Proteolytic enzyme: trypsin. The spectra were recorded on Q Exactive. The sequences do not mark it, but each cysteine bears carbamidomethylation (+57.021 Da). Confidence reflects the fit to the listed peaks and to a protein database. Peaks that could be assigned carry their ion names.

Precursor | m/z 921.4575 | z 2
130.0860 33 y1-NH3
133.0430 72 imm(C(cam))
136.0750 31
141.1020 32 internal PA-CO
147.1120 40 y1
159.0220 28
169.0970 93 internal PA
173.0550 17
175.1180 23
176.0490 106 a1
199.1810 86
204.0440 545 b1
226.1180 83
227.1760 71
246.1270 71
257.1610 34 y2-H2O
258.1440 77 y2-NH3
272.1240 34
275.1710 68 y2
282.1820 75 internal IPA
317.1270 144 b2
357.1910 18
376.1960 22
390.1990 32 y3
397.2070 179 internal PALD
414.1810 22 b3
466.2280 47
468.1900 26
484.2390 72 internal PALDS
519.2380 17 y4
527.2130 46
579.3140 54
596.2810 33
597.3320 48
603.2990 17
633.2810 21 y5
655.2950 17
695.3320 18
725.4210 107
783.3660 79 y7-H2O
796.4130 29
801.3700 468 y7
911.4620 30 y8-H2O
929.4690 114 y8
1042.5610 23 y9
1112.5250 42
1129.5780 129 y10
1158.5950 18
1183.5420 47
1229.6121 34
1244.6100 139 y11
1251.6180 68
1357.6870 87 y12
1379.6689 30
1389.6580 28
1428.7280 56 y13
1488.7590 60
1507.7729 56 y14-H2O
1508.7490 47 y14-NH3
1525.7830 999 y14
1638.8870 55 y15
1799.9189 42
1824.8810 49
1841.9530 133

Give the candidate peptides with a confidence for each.
[Carbamyl]-CIPALDSLKPANEDQK - good, 90%

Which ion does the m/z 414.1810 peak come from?
At m/z 414.1810 the ion is b3, which denotes the first 3 residues (CIP), charge 1+.

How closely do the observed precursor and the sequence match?
The calculated m/z is 921.4567, so the error is +0.8 ppm.

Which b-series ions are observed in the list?
b1, b2 and b3.

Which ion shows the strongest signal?
The peak at m/z 1525.7830 belongs to y14, i.e. the last 14 residues (PALDSLKPANEDQK), charge 1+.